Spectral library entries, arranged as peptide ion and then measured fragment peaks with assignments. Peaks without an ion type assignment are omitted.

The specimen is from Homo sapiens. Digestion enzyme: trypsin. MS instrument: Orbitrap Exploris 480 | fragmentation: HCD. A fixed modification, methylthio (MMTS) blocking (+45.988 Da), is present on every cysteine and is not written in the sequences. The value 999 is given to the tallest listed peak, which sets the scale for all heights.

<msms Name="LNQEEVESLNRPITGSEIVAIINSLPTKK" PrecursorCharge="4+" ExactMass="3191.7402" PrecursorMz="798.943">
<productMz>129.102 147.112 200.139 211.107 228.134 243.108 258.108 327.202 339.167 356.191 450.781 468.207 473.308 485.234 507.321 542.839 586.388 592.374 673.425 770.445 784.456 787.466 827.483 860.503 900.550 903.512 939.969 940.468 946.522 948.969 1005.509 1013.636 1084.670 1176.182 1183.742 1240.707</productMz>
<y>129 114 149 337 678 234 201 253 143 253 126 133 828 134 108 151 133 147 256 101 135 866 220 118 999 148 122 219 123 210 106 595 850 110 395 141</y>
<annotation>"y1-H2O+" "y1+" "a2+" "b2-NH3+" "b2+" "internal NQ" "internal QE" "internal PTK" "b3-NH3+" "b3+" "y8++" "b4-NH3+" "y4+" "b4+" "y9++" "y10++" "y5+" "y11++" "y6+" "y7-NH3+" "y22+++" "y7+" "y23+++" "y24+++" "y8+" "y25+++" "b17-H2O++" "b17-H2O++ isotope" "y26+++" "b17++" "b18++" "y9+" "y10+" "y22++" "y11+" "y23++"</annotation>
</msms>
Est. probability: 99%

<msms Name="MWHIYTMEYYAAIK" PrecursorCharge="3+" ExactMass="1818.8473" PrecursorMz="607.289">
<productMz>110.071 129.102 130.086 136.075 147.112 159.091 260.197 306.145 331.233 398.170 402.271 455.186 565.333 568.264 683.331 728.397 731.331 814.367 832.381 857.430 988.489</productMz>
<y>374 192 89 999 224 279 146 94 99 50 135 276 141 142 58 172 83 135 85 160 48</y>
<annotation>"imm. H" "y1-H2O+" "y1-NH3+" "imm. Y" "y1+" "imm. W" "y2+" "internal YAA" "y3+" "internal YYA" "y4+" "b3+" "y5+" "b4+" "y11++" "y6+" "b5+" "b6-H2O+" "b6+" "y7+" "y8+"</annotation>
</msms>
Est. probability: 99%